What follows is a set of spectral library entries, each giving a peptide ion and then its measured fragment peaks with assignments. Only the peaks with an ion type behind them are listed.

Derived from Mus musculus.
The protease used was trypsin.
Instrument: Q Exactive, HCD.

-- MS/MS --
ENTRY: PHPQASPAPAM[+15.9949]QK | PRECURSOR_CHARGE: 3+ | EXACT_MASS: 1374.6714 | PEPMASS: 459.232
m/z	Rel. Int. %	label
101.071	26.00	imm Q
110.072	40.01	imm H
129.102	54.79	y1-H2O
130.086	18.70	y1-NH3
147.112	31.64	y1
230.619	11.66	b4^2
235.118	32.89	b2
240.135	5.91	internal APA
258.144	12.10	y2-NH3
263.654	12.50	y5-CH4SO^2
275.171	6.77	y2
295.652	35.47	y5^2
297.156	18.37	internal PQA
300.648	21.72	b6-H2O^2
309.652	6.45	b6^2
316.134	7.04	internal PAM[+15.9949]
384.188	14.26	internal PQAS
422.208	6.53	y3
493.241	14.89	y4
526.299	51.86	y5-CH4SO
531.268	21.40	b5
590.298	100.00	y5
600.287	44.85	b6-H2O
618.299	37.28	b6
661.329	5.20	y6
694.383	6.45	y7-CH4SO
758.383	6.77	y7
Match confidence: 99%

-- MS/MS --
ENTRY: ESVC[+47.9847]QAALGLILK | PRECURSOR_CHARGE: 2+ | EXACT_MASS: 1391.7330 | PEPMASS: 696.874
m/z	Rel. Int. %	label
101.071	8.22	imm Q
129.102	24.27	y1-H2O
130.086	27.17	y1-NH3
147.112	46.48	y1
189.086	7.43	a2
199.071	22.29	b2-H2O
199.180	7.28	internal LI-CO
217.081	13.93	b2
227.174	4.55	internal LI
242.185	8.77	y2-H2O
260.196	44.68	y2
284.195	28.78	internal LGL
298.138	48.85	b3-H2O
313.185	7.76	internal AALG
316.149	22.89	b3
351.096	11.60	internal C[+47.9847]QA
355.233	15.59	internal ALGL
373.280	32.47	y3
379.128	15.71	internal VC[+47.9847]Q
397.278	12.59	internal LGLI
422.131	7.15	internal C[+47.9847]QAA
449.133	14.70	b4-H2O
466.158	15.08	internal SVC[+47.9847]Q
486.361	9.61	y4
543.384	93.46	y5
577.193	19.40	b5-H2O
595.203	16.75	b5
648.226	26.59	b6-H2O
656.468	63.82	y6
727.505	62.94	y7
798.540	100.00	y8
909.566	9.99	y9-NH3
926.593	15.84	y9
Match confidence: 90%